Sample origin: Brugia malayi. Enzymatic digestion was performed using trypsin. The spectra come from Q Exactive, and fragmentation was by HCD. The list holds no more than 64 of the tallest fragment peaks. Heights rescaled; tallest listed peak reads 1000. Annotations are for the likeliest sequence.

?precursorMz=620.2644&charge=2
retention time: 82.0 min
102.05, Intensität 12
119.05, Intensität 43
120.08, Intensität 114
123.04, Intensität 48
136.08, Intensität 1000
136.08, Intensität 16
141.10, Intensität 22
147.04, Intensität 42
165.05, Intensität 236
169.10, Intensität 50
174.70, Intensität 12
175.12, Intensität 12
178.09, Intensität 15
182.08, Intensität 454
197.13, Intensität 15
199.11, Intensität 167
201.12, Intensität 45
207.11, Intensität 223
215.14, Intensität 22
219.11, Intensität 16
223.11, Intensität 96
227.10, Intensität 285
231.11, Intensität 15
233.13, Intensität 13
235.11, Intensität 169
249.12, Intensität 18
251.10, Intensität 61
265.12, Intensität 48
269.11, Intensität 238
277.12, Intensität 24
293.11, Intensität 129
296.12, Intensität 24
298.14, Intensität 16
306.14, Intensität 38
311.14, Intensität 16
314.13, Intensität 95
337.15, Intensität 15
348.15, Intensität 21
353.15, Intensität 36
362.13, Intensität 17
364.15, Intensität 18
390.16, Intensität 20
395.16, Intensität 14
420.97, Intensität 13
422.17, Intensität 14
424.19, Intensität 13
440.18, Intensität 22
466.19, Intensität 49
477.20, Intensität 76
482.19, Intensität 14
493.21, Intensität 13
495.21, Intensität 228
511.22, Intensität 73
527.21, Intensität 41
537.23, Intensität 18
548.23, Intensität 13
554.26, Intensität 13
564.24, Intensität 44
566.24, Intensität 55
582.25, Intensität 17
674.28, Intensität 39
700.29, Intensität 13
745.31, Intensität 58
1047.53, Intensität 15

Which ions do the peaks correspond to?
{"182.08": "y1", "269.11": "y2", "495.21": "y4", "566.24": "y5", "235.11": "b2", "527.21": "b4", "674.28": "b5", "745.31": "b6", "251.10": "y2-H2O", "477.20": "y4-H2O", "548.23": "y5-H2O", "207.11": "a2", "141.10": "int AP-CO", "169.10": "int AP", "199.11": "int PE-CO", "219.11": "int FA", "227.10": "int PE", "249.12": "int EF-CO", "265.12": "int YE-CO", "277.12": "int EF", "293.11": "int YE", "296.12": "int PES-H2O", "298.14": "int APE", "314.13": "int PES", "348.15": "int EFA", "364.15": "int AYE", "422.17": "int YEF-H2O", "440.18": "int YEF", "511.22": "int AYEF", "102.05": "immonium E", "120.08": "immonium F", "136.08": "immonium Y"}

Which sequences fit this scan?
- YAYEFAPESY: 99%

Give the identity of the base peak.
m/z 136.08 is identified as immonium Y, representing the immonium ion of tyrosine.